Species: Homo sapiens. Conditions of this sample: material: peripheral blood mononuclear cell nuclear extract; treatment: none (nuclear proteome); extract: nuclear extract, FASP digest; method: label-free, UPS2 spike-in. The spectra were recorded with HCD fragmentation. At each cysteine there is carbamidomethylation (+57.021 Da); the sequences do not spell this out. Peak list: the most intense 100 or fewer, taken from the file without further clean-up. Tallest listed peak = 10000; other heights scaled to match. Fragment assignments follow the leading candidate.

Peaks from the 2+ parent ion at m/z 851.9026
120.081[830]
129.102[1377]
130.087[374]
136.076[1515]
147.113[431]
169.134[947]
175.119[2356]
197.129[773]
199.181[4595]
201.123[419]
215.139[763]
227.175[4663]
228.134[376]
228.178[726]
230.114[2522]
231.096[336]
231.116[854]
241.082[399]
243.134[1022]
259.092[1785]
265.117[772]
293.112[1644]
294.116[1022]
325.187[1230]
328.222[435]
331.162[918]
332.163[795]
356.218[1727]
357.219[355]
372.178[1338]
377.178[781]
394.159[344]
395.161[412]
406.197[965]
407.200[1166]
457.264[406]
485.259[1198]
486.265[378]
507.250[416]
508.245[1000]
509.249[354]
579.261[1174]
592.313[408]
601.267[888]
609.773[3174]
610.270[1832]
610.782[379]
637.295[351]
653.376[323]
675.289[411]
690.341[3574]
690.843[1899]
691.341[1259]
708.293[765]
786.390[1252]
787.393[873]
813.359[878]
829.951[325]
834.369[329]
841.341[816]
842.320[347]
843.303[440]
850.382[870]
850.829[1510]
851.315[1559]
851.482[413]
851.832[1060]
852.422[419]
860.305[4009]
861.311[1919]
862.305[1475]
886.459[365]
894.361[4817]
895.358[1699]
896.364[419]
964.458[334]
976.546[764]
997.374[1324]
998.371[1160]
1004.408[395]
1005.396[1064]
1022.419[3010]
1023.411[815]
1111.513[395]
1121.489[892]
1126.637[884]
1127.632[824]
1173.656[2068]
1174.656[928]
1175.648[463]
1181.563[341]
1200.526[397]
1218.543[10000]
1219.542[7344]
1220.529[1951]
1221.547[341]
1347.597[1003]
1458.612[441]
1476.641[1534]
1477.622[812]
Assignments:
175.119,y1
377.178,y3
579.261,y5
708.293,y6
894.361,y8
1022.419,y9
1121.489,y10
1218.543,y11
609.773,y11++
227.175,b2
356.218,b3
485.259,b4
1004.408,y9-H2O
1005.396,y9-NH3
1200.526,y11-H2O
601.267,y11-NH3++
1458.612,y13-H2O
199.181,a2
328.222,a3
457.264,a4
169.134,internal PV-CO
197.129,internal PV
215.139,internal LE-CO
228.134,internal VQ
231.096,internal EE-CO
241.082,internal EE-H2O
243.134,internal LE
259.092,internal EE
325.187,internal PVQ
372.178,internal LEE
228.178,b2 13C
357.219,b3 13C
486.265,b4 13C
610.270,y11++ 13C
895.358,y8 13C
896.364,y8 13C2
1219.542,y11 13C
Putative peptide: LLEEPVQGEEAMSDR (prob. 99%)
Modifications: none
Chemical formula: C70H115N19O28S
Monoisotopic mass: 1701.7880 Da
Error: +1.6 ppm
Intensity explained: 51%
Backbone bonds with an ion: 10 of 14
From protein: Cohesin subunit SA-1 (STAG1, Q8WVM7)
Location: 506-520
Measured neutral mass: 1701.791 Da